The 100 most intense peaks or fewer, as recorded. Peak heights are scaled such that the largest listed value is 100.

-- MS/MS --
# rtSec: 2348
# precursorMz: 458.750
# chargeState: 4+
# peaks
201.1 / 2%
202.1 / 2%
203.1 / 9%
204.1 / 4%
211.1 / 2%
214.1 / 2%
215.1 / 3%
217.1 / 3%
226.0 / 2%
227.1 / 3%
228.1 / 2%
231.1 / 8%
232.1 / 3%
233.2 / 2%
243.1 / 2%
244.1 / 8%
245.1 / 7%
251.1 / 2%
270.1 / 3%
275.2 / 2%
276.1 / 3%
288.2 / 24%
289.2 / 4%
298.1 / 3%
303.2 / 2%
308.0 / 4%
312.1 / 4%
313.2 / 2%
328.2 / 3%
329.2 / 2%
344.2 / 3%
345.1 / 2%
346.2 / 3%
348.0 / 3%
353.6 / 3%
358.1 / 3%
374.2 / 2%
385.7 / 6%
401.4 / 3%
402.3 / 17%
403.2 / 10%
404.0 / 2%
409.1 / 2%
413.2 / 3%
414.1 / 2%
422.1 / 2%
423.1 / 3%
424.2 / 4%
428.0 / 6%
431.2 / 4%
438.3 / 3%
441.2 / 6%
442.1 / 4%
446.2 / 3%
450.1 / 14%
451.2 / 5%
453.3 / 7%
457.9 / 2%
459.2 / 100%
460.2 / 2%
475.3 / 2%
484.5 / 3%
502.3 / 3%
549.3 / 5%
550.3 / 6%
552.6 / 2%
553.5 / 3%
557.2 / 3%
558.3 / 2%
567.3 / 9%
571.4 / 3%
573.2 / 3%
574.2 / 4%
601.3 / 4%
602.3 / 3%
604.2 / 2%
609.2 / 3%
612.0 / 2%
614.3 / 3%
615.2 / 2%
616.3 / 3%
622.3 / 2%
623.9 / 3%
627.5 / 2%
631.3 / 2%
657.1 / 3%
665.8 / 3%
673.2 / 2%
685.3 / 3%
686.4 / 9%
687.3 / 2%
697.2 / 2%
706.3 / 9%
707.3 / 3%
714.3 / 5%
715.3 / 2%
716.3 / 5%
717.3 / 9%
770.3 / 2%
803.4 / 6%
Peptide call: NSTAQLLHHITNVDIR (very high, 99%)
PTMs: none; Elemental formula: C78H130N26O25; Monoisotopic mass: 1830.9700 Da; Explained intensity: 8%; Bond coverage: 5 of 15; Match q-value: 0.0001; Precursor neutral mass: 1830.971 Da; Residues whose order the peaks leave open: N1-T3, Q5-I10, N12-D14, I15-R16
Marked peaks: y_2 at 288.2, y_6 at 717.3, y_5 at 616.3, b_3 at 303.2, b_4 at 374.2

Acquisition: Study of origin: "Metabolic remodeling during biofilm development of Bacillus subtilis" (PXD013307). Biological source: Bacillus subtilis subsp. subtilis NCIB 3610 = ATCC 6051 = DSM 10. Protease for the digest: trypsin. Method used for fragmentation: HCD. MS2 resolution: low (0.5 m/z tolerance).